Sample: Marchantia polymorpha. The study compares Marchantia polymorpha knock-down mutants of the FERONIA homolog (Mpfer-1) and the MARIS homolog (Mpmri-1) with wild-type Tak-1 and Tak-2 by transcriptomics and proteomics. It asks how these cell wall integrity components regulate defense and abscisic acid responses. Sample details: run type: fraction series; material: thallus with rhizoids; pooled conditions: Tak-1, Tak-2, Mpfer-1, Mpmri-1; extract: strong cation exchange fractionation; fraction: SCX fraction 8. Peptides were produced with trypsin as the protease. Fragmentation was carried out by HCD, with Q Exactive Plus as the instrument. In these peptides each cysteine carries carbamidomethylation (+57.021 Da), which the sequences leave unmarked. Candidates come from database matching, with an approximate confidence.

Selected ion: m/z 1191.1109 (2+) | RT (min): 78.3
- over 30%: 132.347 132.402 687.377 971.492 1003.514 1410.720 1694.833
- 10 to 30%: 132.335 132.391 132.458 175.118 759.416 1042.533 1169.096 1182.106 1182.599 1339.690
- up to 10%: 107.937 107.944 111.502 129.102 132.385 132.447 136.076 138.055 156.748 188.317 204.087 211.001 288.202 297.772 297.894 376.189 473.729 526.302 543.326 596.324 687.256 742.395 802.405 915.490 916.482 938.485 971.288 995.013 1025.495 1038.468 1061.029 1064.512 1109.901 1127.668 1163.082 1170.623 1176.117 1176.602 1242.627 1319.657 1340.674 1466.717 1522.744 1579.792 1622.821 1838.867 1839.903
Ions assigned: 175.118 [y1 +R] | 288.202 [y2 +I] | 543.326 [y5 +PGT] | 687.377 [y7 +GS] | 802.405 [y8 +D] | 915.490 [y9 +I] | 1242.627 [y12 +PTE] | 1339.690 [y13 +P] | 1410.720 [y14 +A] | 1622.821 [y16 +PD] | 1003.514 [y19²⁺ +LNR] | 1061.029 [y20²⁺ +D] | 376.189 [b3 +IFD] | 759.416 [b6 +LNR] | 971.492 [b8 +PD] | 1042.533 [b9 +A] | 1466.717 [b13] | 1579.792 [b14 +I] | 1694.833 [b15 +D] | 1838.867 [b17 +GS] | 526.302 [y5-NH3] | 995.013 [y19-NH3²⁺] | 742.395 [b6-NH3] | 1025.495 [b9-NH3] | 1319.657 [b12-H2O] | 1182.106 [precursor-H2O²⁺] | 1182.599 [precursor-NH3²⁺]
Top candidate: IFDLNRPDAPPTEIDGSPGTIR, probability 0.99
Modifications: none
Calculated mass: 2380.2023 Da
Error: +2.1 ppm
Share of listed intensity explained: 69%
Source protein: Serine-threonine kinase receptor-associated protein (AXG93_868s1270, A0A176VK06)
Residues: 128-149
Species: Marchantia polymorpha
Neutral mass: 2380.207 Da
Order taken from the database: I1-F2, L4-R6, P7-D8, P11-E13, G16-S17, P18-T20